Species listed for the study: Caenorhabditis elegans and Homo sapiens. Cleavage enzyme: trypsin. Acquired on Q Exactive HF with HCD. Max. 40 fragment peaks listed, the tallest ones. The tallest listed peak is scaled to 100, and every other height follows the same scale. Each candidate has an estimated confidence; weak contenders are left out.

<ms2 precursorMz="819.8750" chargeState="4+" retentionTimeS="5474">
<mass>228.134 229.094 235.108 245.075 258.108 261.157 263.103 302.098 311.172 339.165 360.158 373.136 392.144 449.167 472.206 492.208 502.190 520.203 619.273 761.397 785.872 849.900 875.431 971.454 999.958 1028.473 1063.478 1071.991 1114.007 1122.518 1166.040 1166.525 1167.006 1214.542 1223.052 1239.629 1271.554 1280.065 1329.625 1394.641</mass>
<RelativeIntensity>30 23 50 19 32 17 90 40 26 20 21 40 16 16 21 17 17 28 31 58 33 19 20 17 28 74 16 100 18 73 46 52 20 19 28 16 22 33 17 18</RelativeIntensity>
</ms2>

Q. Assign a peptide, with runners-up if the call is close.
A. FDEGAVVNNSTSGGGWQSEDRHANPFQQNK (confidence 0.99)

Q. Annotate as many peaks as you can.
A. y19^2 at 1071.991, b2 at 263.103, y18^2 at 1028.473, y20^2 at 1122.518, y6 at 761.397, a2 at 235.108, y21^2 at 1166.040, internal-DEG at 302.098, internal-DEGA at 373.136, y23^2 at 1280.065, y13^2 at 785.872, internal-EGA at 258.108, b6 at 619.273, internal-GAV at 228.134, b5 at 520.203, y17^2 at 999.958, y22^2 at 1223.052, internal-NN at 229.094, y23-NH3^2 at 1271.554, y7 at 875.431, internal-DE at 245.075, y14^2 at 849.900, y22-NH3^2 at 1214.542, y20-NH3^2 at 1114.007, y16^2 at 971.454, y24^2 at 1329.625, y2 at 261.157, a5 at 492.208, b5-H2O at 502.190, b3 at 392.144, y19-NH3^2 at 1063.478, y10 at 1239.629, b4 at 449.167

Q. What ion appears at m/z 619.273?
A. m/z 619.273 represents b6, namely the first 6 residues (FDEGAV), charge 1+.

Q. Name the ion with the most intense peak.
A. The ion at m/z 1071.991 is y19^2, corresponding to the last 19 residues (SGGGWQSEDRHANPFQQNK), charge 2+.